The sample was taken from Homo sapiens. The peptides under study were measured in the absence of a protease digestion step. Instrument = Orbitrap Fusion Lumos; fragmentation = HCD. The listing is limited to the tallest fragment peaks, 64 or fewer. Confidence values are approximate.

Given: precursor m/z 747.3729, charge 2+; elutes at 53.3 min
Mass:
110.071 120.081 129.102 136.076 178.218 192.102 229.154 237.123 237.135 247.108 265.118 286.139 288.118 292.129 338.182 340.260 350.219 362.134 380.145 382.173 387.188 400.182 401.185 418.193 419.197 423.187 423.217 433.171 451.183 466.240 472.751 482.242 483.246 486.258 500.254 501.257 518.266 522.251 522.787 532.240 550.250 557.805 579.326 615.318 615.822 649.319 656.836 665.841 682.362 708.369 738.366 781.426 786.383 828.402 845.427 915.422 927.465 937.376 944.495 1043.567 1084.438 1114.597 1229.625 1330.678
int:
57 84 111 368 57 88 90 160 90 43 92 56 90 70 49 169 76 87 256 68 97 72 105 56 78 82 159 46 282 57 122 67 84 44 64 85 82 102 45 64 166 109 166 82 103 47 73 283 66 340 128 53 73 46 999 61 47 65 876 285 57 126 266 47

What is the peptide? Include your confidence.
- YTDAVVHEIQRY [99%]

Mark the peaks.
338.182: y2, 466.240: y3, 579.326: y4, 708.369: y5, 845.427: y6, 423.217: y6(2+), 944.495: y7, 472.751: y7(2+), 1043.567: y8, 1114.597: y9, 557.805: y9(2+), 1229.625: y10, 615.318: y10(2+), 1330.678: y11, 665.841: y11(2+), 265.118: b2, 380.145: b3, 451.183: b4, 550.250: b5, 649.319: b6, 786.383: b7, 915.422: b8, 656.836: b11(2+), 828.402: y6-NH3, 927.465: y7-NH3, 247.108: b2-H2O, 362.134: b3-H2O, 433.171: b4-H2O, 532.240: b5-H2O, 237.123: a2, 423.187: a4, 738.366: precursor-H2O(2+), 237.135: internal-VH, 286.139: internal-DAV, 288.118: internal-TDA, 387.188: internal-TDAV, 110.071: Imm-H, 136.076: Imm-Y, 615.822: y10(2+) M+1

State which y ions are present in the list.
y2, y3, y4, y5, y6, y7, y8, y9, y10 and y11.